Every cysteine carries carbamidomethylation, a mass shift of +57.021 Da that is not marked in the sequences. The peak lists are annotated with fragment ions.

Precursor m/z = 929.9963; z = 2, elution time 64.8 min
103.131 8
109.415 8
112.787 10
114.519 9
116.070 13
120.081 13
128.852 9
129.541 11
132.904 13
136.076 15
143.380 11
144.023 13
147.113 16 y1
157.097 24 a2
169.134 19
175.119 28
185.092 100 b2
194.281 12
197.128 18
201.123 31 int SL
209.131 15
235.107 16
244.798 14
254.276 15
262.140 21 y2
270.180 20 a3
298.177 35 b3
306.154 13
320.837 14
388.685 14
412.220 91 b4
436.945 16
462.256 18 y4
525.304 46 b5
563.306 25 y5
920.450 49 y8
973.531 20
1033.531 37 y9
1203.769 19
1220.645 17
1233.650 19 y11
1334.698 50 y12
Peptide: (+26)-SAINITSLLGNWTSLDK (prob. 90%)
Modified residues: an acetaldehyde adduct on the N-terminus | Precursor mass error: -3.0 ppm | Explained intensity: 60% | Bonds covered: 11 of 16 | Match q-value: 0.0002 | Order not shown by the fragments: S1-A2, S7-L8, G10-W12, S14-L15

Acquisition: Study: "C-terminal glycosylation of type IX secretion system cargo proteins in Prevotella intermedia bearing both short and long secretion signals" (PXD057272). The sample was prepared from Prevotella intermedia ATCC 25611 = DSM 20706. Recorded for this sample: strain: ATCC 25611; medium: brain-heart infusion and tryptic soy broth with hemin, vitamin K and cysteine; time: 24 h growth. Proteolysis was carried out with trypsin. MS used: Orbitrap Fusion Lumos.